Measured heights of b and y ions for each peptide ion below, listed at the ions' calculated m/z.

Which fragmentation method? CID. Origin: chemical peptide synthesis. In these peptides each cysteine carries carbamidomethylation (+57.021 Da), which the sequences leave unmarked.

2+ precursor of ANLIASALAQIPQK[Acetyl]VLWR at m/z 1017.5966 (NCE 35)
361.198	3	y(2)
412.255	2	b(4)
474.282	6	y(3)
483.293	2	b(5)
570.325	2	b(6)
573.351	5	y(4)
641.362	4	b(7)
697.419	1	y(11)²⁺
743.456	3	y(5)
754.446	7	b(8)
776.454	2	y(13)²⁺
780.959	1	b(15)²⁺
811.972	5	y(14)²⁺
825.483	9	b(9)
837.501	2	b(16)²⁺
868.515	4	y(15)²⁺
871.515	5	y(6)
925.057	6	y(16)²⁺
930.541	4	b(17)²⁺
953.541	16	b(10)
968.568	100	y(7)
982.078	6	y(17)²⁺
1066.625	39	b(11)
1081.652	21	y(8)
1163.678	2	b(12)
1209.710	20	y(9)
1280.747	25	y(10)
1291.737	1	b(13)
1393.831	15	y(11)
1461.842	6	b(14)
1464.869	7	y(12)
1551.901	8	y(13)
1560.911	9	b(15)
1622.938	6	y(14)
1673.995	6	b(16)
1860.074	6	b(17)

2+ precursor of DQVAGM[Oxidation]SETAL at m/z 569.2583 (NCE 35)
203.139	11	y(2)
244.093	18	b(2)
304.187	13	y(3)
343.161	32	b(3)
414.198	32	b(4)
433.229	8	y(4)
471.220	11	b(5)
520.261	87	y(5)
618.255	100	b(6)
667.297	11	y(6)
705.287	11	b(7)
724.318	42	y(7)
795.355	58	y(8)
834.330	29	b(8)
894.424	3	y(9)
935.378	37	b(9)
1006.415	61	b(10)

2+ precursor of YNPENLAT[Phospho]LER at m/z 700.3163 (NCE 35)
278.114	15	b(2)
304.162	4	y(2)
417.246	4	y(3)
504.209	3	b(4)
513.237	25	y(8)²⁺
561.763	100	y(9)²⁺
598.260	9	y(4)
618.252	6	b(5)
618.785	3	y(10)²⁺
669.297	14	y(5)
731.336	4	b(6)
782.381	4	y(6)
802.373	3	b(7)
896.424	7	y(7)
983.387	1	b(8)
1025.466	3	y(8)
1096.471	2	b(9)
1122.519	44	y(9)
1225.514	3	b(10)

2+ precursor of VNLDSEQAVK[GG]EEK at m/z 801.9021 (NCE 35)
276.155	6	y(2)
327.203	8	b(3)
405.198	25	y(3)
442.230	15	b(4)
529.262	4	b(5)
537.775	3	y(8)²⁺
581.291	9	y(9)²⁺
599.807	2	b(10)²⁺
638.804	8	y(10)²⁺
647.336	100	y(4)
658.304	12	b(6)
664.328	1	b(11)²⁺
695.346	57	y(11)²⁺
728.849	14	b(12)²⁺
746.404	46	y(5)
752.368	32	y(12)²⁺
786.363	14	b(7)
817.441	46	y(6)
857.400	21	b(8)
945.500	40	y(7)
956.468	32	b(9)
1074.543	25	y(8)
1161.575	47	y(9)
1198.606	25	b(10)
1276.602	39	y(10)
1327.649	13	b(11)
1389.686	11	y(11)
1456.691	15	b(12)

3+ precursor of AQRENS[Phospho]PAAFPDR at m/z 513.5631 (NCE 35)
175.119	7	y(1)
194.103	1	y(3)²⁺
200.103	4	b(2)
267.637	7	y(4)²⁺
290.146	3	y(2)
300.148	2	b(5)²⁺
303.156	3	y(5)²⁺
338.674	3	y(6)²⁺
356.204	8	b(3)
383.648	19	b(6)²⁺
387.199	100	y(3)
432.174	5	b(7)²⁺
467.693	24	b(8)²⁺
470.700	10	y(8)²⁺
485.247	15	b(4)
503.211	21	b(9)²⁺
527.721	23	y(9)²⁺
534.267	69	y(4)
576.745	9	b(10)²⁺
592.243	2	y(10)²⁺
599.290	11	b(5)
605.304	72	y(5)
625.272	3	b(11)²⁺
670.293	35	y(11)²⁺
676.341	14	y(6)
682.785	5	b(12)²⁺
734.322	1	y(12)²⁺
766.288	5	b(6)
773.394	6	y(7)
934.378	2	b(8)
1005.415	3	b(9)

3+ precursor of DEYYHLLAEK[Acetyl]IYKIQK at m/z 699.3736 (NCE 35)
245.077	19	b(2)
275.171	4	y(2)
340.211	2	y(5)²⁺
388.255	13	y(3)
396.753	3	y(6)²⁺
408.140	18	b(3)
481.805	20	y(7)²⁺
503.237	2	b(8)²⁺
516.350	17	y(4)
546.327	8	y(8)²⁺
571.203	4	b(4)
581.845	16	y(9)²⁺
638.387	37	y(10)²⁺
652.812	13	b(10)²⁺
679.414	57	y(5)
708.262	8	b(5)
709.354	4	b(11)²⁺
763.459	87	y(12)²⁺
790.885	3	b(12)²⁺
792.498	35	y(6)
821.346	18	b(6)
844.990	85	y(13)²⁺
854.933	6	b(13)²⁺
911.475	23	b(14)²⁺
926.522	100	y(14)²⁺
934.430	22	b(7)
962.603	12	y(7)
975.504	32	b(15)²⁺
991.043	1	y(15)²⁺
1005.468	17	b(8)
1091.646	5	y(8)
1134.510	16	b(9)
1162.683	9	y(9)
1275.767	6	y(10)
1304.616	13	b(10)
1388.851	2	y(11)
1417.700	8	b(11)
1580.763	5	b(12)

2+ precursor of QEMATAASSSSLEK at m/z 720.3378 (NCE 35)
258.108	16	b(2)
276.155	8	y(2)
389.149	11	b(3)
404.706	22	y(8)²⁺
460.186	11	b(4)
476.271	14	y(4)
526.267	32	y(11)²⁺
561.234	8	b(5)
563.304	16	y(5)
591.787	19	y(12)²⁺
632.271	19	b(6)
650.336	30	y(6)
656.308	76	y(13)²⁺
703.308	43	b(7)
737.368	78	y(7)
790.340	8	b(8)
808.405	100	y(8)
877.372	11	b(9)
879.442	73	y(9)
964.404	5	b(10)
980.490	65	y(10)
1051.436	30	b(11)
1164.520	5	b(12)
1182.567	30	y(12)
1293.563	24	b(13)
1311.610	5	y(13)

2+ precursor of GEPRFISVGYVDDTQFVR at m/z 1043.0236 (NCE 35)
421.256	1	y(3)
549.314	2	y(4)
571.777	1	y(9)²⁺
587.294	3	b(5)
650.362	100	y(5)
700.378	7	b(6)
765.389	62	y(6)
768.870	2	b(14)²⁺
787.410	6	b(7)
880.416	4	y(7)
886.478	9	b(8)
901.465	1	y(15)²⁺
906.434	3	b(16)²⁺
943.500	4	b(9)
949.992	2	y(16)²⁺
979.484	3	y(8)
1014.513	2	y(17)²⁺
1106.563	6	b(10)
1142.548	3	y(9)
1199.569	10	y(10)
1205.631	7	b(11)
1298.638	4	y(11)
1320.658	62	b(12)
1385.670	7	y(12)
1435.685	74	b(13)
1498.754	2	y(13)
1536.733	2	b(14)
1664.792	4	b(15)
1811.860	2	b(16)
1910.928	6	b(17)

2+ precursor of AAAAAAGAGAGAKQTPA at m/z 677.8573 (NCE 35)
285.156	5	b(4)
288.155	3	y(3)
356.193	8	b(5)
427.230	13	b(6)
470.254	5	b(13)²⁺
484.251	10	b(7)
534.283	5	b(14)²⁺
535.783	5	y(13)²⁺
544.309	3	y(5)
555.289	31	b(8)
571.302	3	y(14)²⁺
584.807	28	b(15)²⁺
606.820	3	y(15)²⁺
612.310	23	b(9)
615.346	21	y(6)
633.333	100	b(16)²⁺
672.367	5	y(7)
683.347	8	b(10)
740.369	15	b(11)
743.405	18	y(8)
800.426	49	y(9)
811.406	3	b(12)
871.463	10	y(10)
928.485	26	y(11)
939.501	5	b(13)
999.522	10	y(12)
1067.559	8	b(14)
1070.559	3	y(13)
1168.607	72	b(15)

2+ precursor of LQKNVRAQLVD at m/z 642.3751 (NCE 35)
233.113	1	y(2)
242.150	7	b(2)
346.197	2	y(3)
370.245	1	b(3)
405.751	2	b(7)²⁺
457.756	1	y(8)²⁺
469.780	10	b(8)²⁺
474.256	2	y(4)
484.288	4	b(4)
521.804	25	y(9)²⁺
526.322	28	b(9)²⁺
545.293	1	y(5)
575.856	100	b(10)²⁺
583.356	5	b(5)
585.833	6	y(10)²⁺
701.394	8	y(6)
739.457	5	b(6)
800.462	6	y(7)
810.494	10	b(7)
914.505	20	y(8)
938.553	12	b(8)
1042.600	17	y(9)
1051.637	3	b(9)

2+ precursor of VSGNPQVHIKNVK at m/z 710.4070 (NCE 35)
246.181	7	y(2)
358.172	26	b(4)
360.224	30	y(3)
455.225	7	b(5)
466.751	11	b(9)²⁺
488.319	41	y(4)
530.799	11	b(10)²⁺
531.825	100	y(9)²⁺
583.283	11	b(6)
587.820	44	b(11)²⁺
588.846	30	y(10)²⁺
601.403	33	y(5)
617.357	85	y(11)²⁺
637.354	96	b(12)²⁺
660.873	48	y(12)²⁺
682.352	56	b(7)
738.462	85	y(6)
819.411	37	b(8)
837.531	30	y(7)
932.495	59	b(9)
965.589	11	y(8)
1060.590	26	b(10)
1062.642	100	y(9)
1174.633	11	b(11)
1273.701	33	b(12)